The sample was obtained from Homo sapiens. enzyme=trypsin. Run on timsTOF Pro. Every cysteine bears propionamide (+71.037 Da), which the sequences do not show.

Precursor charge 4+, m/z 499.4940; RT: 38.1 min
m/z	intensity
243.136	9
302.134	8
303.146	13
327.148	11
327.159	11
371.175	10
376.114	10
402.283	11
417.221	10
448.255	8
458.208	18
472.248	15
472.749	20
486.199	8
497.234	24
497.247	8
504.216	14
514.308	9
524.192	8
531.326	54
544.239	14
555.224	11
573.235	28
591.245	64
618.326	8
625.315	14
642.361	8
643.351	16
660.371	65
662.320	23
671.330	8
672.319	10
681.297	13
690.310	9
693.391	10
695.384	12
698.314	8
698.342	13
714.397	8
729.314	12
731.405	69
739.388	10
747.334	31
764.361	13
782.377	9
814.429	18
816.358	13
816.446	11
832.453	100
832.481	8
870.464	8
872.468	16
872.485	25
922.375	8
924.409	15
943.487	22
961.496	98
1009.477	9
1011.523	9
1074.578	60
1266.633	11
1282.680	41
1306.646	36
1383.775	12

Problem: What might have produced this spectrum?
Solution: KMEDSVGCLETAEEVKR
Estimated probability: 0.99

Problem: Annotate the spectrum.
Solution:
| m/z | ion |
|---|---|
| 402.283 | y(3) |
| 531.326 | y(4) |
| 660.371 | y(5) |
| 731.405 | y(6) |
| 832.453 | y(7) |
| 961.496 | y(8) |
| 1074.578 | y(9) |
| 504.216 | b(4) |
| 591.245 | b(5) |
| 690.310 | b(6) |
| 747.334 | b(7) |
| 642.361 | y(5)-H2O |
| 943.487 | y(8)-H2O |
| 472.248 | y(8)-H2O^2+ |
| 371.175 | b(3)-H2O |
| 486.199 | b(4)-H2O |
| 573.235 | b(5)-H2O |
| 662.320 | a(6) |
| 243.136 | internal LE |
| 302.134 | internal DSV |

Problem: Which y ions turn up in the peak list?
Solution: y3, y4, y5, y6, y7, y8 and y9.